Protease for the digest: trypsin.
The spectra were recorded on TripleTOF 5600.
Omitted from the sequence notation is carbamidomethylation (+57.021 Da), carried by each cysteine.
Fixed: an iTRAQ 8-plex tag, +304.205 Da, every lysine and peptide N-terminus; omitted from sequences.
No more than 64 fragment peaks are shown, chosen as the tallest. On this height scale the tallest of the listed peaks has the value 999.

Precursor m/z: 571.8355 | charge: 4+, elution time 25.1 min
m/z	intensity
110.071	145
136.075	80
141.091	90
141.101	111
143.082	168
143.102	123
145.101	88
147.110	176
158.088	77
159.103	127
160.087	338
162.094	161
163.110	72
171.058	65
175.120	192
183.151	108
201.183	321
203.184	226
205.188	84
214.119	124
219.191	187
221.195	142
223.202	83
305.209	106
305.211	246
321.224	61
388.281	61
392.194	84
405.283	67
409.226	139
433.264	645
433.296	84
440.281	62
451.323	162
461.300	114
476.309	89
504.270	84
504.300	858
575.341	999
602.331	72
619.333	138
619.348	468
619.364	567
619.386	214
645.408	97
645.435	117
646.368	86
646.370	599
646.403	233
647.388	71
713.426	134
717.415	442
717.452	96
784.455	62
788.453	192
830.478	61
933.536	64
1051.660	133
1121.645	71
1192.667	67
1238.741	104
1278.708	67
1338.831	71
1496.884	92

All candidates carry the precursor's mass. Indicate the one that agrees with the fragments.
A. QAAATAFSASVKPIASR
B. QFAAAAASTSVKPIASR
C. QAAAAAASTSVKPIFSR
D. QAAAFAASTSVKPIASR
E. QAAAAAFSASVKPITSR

Candidate C: QAAAAAASTSVKPIFSR. The counts of b and y ions that match are 5 for A, 2 for B, 15 for C, 5 for D and 9 for E.

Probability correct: 0.99
Ion assignments: y1 at 175.120, y3 at 409.226, y5 at 619.364, y6 at 1051.660, y8(2+) at 619.386, y9 at 1338.831, y10(2+) at 713.426, y11 at 1496.884, y12(2+) at 784.455, b1 at 433.264, b2 at 504.300, b3 at 575.341, b4 at 646.370, b5 at 717.415, b6 at 788.453, y3-17 at 392.194, y5-17 at 602.331, a1 at 405.283, a2 at 476.309, int(AA) at 143.082, int(AAA) at 214.119, cleaved tag at 305.211